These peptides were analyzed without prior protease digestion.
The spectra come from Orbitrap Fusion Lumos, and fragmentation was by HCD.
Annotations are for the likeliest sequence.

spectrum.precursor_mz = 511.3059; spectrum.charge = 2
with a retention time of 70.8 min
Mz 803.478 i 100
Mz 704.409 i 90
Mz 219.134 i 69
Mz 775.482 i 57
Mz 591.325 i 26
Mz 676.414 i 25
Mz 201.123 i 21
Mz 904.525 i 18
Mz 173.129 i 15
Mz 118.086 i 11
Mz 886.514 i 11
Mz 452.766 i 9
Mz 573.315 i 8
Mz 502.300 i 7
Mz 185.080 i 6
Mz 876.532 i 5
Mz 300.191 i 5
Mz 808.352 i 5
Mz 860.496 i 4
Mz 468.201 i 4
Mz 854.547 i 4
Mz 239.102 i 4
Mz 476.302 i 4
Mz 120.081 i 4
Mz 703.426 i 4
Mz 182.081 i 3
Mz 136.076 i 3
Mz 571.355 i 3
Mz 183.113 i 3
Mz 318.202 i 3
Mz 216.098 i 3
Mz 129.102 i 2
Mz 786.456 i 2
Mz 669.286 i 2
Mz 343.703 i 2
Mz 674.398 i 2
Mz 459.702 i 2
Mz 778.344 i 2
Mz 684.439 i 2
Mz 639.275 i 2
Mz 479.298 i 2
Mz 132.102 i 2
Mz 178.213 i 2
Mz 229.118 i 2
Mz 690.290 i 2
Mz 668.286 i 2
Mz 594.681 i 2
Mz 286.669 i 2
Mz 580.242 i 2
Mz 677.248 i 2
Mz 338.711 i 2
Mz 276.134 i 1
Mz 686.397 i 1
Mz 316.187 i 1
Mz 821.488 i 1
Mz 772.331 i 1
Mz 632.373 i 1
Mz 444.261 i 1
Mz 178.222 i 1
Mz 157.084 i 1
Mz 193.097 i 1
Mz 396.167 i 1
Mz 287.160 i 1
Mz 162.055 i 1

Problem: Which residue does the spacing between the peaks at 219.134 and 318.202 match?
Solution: Between the peaks lies a gap of 99.068, matching valine (V), for which the residue mass is 99.068.

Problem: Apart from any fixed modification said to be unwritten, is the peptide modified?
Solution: No, none.

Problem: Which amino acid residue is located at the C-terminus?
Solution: V, that is, valine.

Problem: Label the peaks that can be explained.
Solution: 118.086 (y(1)), 219.134 (y(2)), 318.202 (y(3)), 821.488 (y(8)), 201.123 (b(2)), 704.409 (b(7)), 803.478 (b(8)), 904.525 (b(9)), 452.766 (b(9) 2+), 300.191 (y(3)-H2O), 183.113 (b(2)-H2O), 686.397 (b(7)-H2O), 343.703 (b(7)-H2O 2+), 886.514 (b(9)-H2O), 173.129 (a(2)), 676.414 (a(7)), 775.482 (a(8)), 876.532 (a(9)), 502.300 (precursor-H2O 2+)

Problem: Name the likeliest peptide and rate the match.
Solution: VTHLPVGVTV, 0.98